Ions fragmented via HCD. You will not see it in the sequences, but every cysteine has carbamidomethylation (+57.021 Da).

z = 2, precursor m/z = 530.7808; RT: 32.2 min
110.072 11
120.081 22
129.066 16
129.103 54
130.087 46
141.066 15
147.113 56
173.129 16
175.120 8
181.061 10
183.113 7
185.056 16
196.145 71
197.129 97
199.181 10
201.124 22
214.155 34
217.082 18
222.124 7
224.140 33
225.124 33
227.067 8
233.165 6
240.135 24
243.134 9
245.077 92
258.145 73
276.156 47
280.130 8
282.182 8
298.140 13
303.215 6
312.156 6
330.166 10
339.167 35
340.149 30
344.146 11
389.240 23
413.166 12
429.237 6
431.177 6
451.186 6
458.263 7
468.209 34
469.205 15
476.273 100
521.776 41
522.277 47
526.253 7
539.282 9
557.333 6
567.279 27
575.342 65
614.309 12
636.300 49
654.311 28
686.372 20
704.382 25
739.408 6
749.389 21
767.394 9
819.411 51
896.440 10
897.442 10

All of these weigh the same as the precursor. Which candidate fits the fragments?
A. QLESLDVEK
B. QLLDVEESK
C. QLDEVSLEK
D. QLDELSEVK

(C)
For the b and y ions, the match counts are 3 for A, 2 for B, 7 for C and 4 for D.

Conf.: 0.99
Assignments: 129.10 y1-H2O | 130.09 y1-NH3 | 147.11 y1 | 173.13 int. SL-CO | 183.11 int. SL-H2O | 201.12 int. SL | 214.16 a2 | 217.08 int. DE-CO | 224.14 b2-H2O | 225.12 b2-NH3 | 227.07 int. DE-H2O | 243.13 int. LE | 245.08 int. DE | 258.15 y2-H2O | 276.16 y2 | 312.16 int. SLE-H2O | 330.17 int. SLE | 339.17 b3-H2O | 340.15 b3-NH3 | 344.15 int. DEV | 389.24 y3 | 429.24 int. EVSL | 431.18 int. DEVS | 458.26 y4-H2O | 468.21 b4-H2O | 476.27 y4 | 521.78 precursor-H2O++ | 522.28 precursor-H2O++ isotope | 557.33 y5-H2O | 567.28 b5-H2O | 575.34 y5 | 654.31 b6-H2O | 686.37 y6-H2O | 704.38 y6 | 767.39 b7-H2O | 819.41 y7 | 896.44 b8-H2O | 897.44 b8-H2O isotope